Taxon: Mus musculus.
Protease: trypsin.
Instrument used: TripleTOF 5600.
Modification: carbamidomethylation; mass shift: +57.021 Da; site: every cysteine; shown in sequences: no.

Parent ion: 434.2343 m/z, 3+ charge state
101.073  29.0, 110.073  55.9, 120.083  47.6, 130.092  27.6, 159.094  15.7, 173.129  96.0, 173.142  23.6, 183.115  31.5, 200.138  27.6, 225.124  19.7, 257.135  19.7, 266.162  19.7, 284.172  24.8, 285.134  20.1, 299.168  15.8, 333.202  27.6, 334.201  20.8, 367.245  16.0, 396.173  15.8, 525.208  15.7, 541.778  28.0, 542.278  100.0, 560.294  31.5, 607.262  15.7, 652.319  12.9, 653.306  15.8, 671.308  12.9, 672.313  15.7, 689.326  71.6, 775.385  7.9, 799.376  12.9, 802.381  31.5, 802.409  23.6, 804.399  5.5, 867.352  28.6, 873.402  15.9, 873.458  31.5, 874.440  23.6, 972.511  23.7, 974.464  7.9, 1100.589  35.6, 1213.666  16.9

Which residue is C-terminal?
K = lysine.

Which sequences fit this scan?
SLQVALEEFHK, probability 0.99

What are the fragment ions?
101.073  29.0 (?), 110.073  55.9 (imm H), 120.083  47.6 (imm F), 130.092  27.6 (?), 159.094  15.7 (?), 173.129  96.0 (a2), 173.142  23.6 (?), 183.115  31.5 (b2-H2O), 200.138  27.6 (?), 225.124  19.7 (?), 257.135  19.7 (?), 266.162  19.7 (y2-H2O), 284.172  24.8 (y2), 285.134  20.1 (internal FH), 299.168  15.8 (?), 333.202  27.6 (?), 334.201  20.8 (?), 367.245  16.0 (?), 396.173  15.8 (?), 525.208  15.7 (?), 541.778  28.0 (y9-H2O^2+), 542.278  100.0 (y4-H2O), 560.294  31.5 (y4), 607.262  15.7 (?), 652.319  12.9 (?), 653.306  15.8 (?), 671.308  12.9 (y5-H2O), 672.313  15.7 (?), 689.326  71.6 (y5), 775.385  7.9 (?), 799.376  12.9 (?), 802.381  31.5 (?), 802.409  23.6 (y6), 804.399  5.5 (?), 867.352  28.6 (?), 873.402  15.9 (?), 873.458  31.5 (y7), 874.440  23.6 (?), 972.511  23.7 (y8), 974.464  7.9 (?), 1100.589  35.6 (y9), 1213.666  16.9 (y10)

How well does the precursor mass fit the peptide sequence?
The theoretical m/z is 434.2347, which gives an error of -0.9 ppm.

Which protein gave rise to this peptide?
Retinoic acid receptor responder protein 2 (Rarres2, Q9DD06), residues 31 to 41.

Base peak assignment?
m/z 542.278, ion y4-H2O, the last 4 residues (EFHK), charge 1+ after loss of water.

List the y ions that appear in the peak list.
y2, y4, y5, y6, y7, y8, y9 and y10.